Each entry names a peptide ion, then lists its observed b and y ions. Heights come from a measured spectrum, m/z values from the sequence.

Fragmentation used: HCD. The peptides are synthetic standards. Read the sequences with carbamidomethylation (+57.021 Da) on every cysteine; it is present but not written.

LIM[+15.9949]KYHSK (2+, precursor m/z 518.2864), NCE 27
147.113	95	y1+
227.175	35	b2+
234.145	35	y2+
371.204	18	y3+
374.211	20	b3+
405.202	67	y6++
461.744	67	y7++
534.267	25	y4+
662.362	38	y5+
802.428	26	b6+
809.397	100	y6+
889.460	17	b7+
922.482	17	y7+

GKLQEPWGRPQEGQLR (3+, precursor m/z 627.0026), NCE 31
175.119	20	y1+
186.124	29	b2+
299.208	12	b3+
427.266	3	b4+
473.283	4	y4+
520.783	8	y9++
556.309	4	b5+
613.823	4	y10++
662.349	100	y11++
726.871	41	y12++
790.900	57	y13++
796.402	6	b14++
827.437	12	y7+
847.442	61	y14++

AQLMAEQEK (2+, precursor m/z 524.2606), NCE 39
147.113	12	y1+
200.103	100	b2+
276.155	14	y2+
313.187	13	b3+
404.214	17	y3+
533.257	19	y4+
604.294	45	y5+
735.334	36	y6+
848.418	36	y7+

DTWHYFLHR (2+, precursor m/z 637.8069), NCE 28
175.119	30	y1+
217.082	4	b2+
312.178	15	y2+
425.262	14	y3+
436.730	67	y6++
529.770	46	y7++
540.220	28	b4+
572.330	43	y4+
580.293	29	y8++
703.283	16	b5+
735.394	100	y5+
850.352	10	b6+
872.453	59	y6+
963.436	9	b7+
1058.532	10	y7+
1100.495	7	b8+

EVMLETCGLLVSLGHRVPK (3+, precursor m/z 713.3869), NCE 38
147.113	21	y1+
229.118	78	b2+
244.166	46	y2+
343.234	5	y3+
347.211	2	y6++
360.159	13	b3+
447.269	7	y8++
473.243	2	b4+
496.804	5	y9++
499.335	17	y4+
636.394	17	y5+
638.398	11	y12++
693.415	49	y6+
718.414	15	y13++
768.938	27	y14++
806.500	25	y7+
833.459	52	y15++
890.001	12	y16++
893.532	100	y8+
955.521	10	y17++
992.600	62	y9+
1105.684	46	y10+
1218.768	7	y11+
1275.790	20	y12+
1435.820	7	y13+
1536.868	3	y14+

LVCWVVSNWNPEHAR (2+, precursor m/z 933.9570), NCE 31
175.119	12	y1+
213.160	15	b2+
246.156	15	y2+
373.190	69	b3+
383.215	22	y3+
512.258	2	y4+
559.270	27	b4+
605.292	2	y10++
609.310	65	y5+
658.338	24	b5+
723.353	31	y6+
757.407	4	b6+
827.881	11	y13++
909.433	33	y7+
1023.476	33	y8+
1110.508	100	y9+
1209.576	84	y10+
1308.644	38	y11+
1494.724	15	y12+
1654.754	3	y13+

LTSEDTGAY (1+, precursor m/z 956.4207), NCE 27
182.081	13	y1+
215.139	35	b2+
253.118	17	y2+
310.140	13	y3+
411.187	26	y4+
431.214	35	b4+
526.214	20	y5+
546.241	65	b5+
647.288	37	b6+
655.257	12	y6+
704.310	44	b7+
742.289	17	y7+
775.347	100	b8+
843.337	10	y8+